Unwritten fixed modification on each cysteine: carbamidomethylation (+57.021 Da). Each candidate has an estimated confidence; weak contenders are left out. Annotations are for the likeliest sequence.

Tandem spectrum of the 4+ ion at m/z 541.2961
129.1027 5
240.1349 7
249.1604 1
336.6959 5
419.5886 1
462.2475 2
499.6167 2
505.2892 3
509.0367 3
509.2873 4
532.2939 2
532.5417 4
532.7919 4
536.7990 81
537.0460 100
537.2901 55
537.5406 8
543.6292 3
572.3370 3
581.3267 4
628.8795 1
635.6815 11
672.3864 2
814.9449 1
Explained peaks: y3 462.2475, y5 672.3864, y5²⁺ 336.6959, y9²⁺ 572.3370, y10²⁺ 628.8795, y10³⁺ 419.5886, y12³⁺ 505.2892, y13²⁺ 814.9449, y13³⁺ 543.6292, y14³⁺ 581.3267, y15³⁺ 635.6815, y16⁴⁺ 509.0367, b2-H2O 240.1349, precursor-H2O⁴⁺ 536.7990, precursor-NH3⁴⁺ 537.0460, y16⁴⁺ 13C 509.2873
Suggested sequence: EKYIDQELNKTKPIWTR
Certainty: near certain
Mass error: +1.0 ppm
Cleavages seen: 9 of 16
Observed mass: 2161.155 Da
Residues the ladder does not order: Q6-E7, N9-K12, P13-I14, W15-R17

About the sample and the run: Sample details: run type: standard. The technique used to fragment the peptides was HCD. No biological sample was used; the peptides were synthesised.